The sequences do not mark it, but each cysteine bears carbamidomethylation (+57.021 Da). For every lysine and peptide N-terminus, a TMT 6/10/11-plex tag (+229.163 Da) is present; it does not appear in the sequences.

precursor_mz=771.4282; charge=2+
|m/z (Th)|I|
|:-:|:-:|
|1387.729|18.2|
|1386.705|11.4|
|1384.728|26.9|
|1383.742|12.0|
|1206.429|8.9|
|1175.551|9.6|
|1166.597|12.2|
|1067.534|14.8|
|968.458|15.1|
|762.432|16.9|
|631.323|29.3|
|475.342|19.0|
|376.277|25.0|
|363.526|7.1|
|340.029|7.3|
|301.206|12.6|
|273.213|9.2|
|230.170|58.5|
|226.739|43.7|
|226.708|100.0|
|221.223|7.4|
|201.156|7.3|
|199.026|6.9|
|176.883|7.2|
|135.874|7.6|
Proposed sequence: ASGADYSSVVK (confidence 99%)
Modified residues: only the fixed ones
Molecular formula: C62[13C]8H114N14[15N]2O22
Share of listed intensity explained: 43%
Cleavages seen: 5 of 10
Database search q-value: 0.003
Observed mass: 1540.842 Da
Residues whose order the peaks leave open: S2-D5, Y6-S8
Peaks accounted for: 230.170 [whole tag], 273.213 [a1], 301.206 [b1], 376.277 [y1], 475.342 [y2], 631.323 [b5], 762.432 [prec-H2O²⁺], 968.458 [b8], 1067.534 [b9], 1166.597 [b10]

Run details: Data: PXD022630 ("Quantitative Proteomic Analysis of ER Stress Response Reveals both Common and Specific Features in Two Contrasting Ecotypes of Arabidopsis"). The sample was sourced from Arabidopsis thaliana. Digestion was done with trypsin. Spectra from Q Exactive, fragmentation method HCD.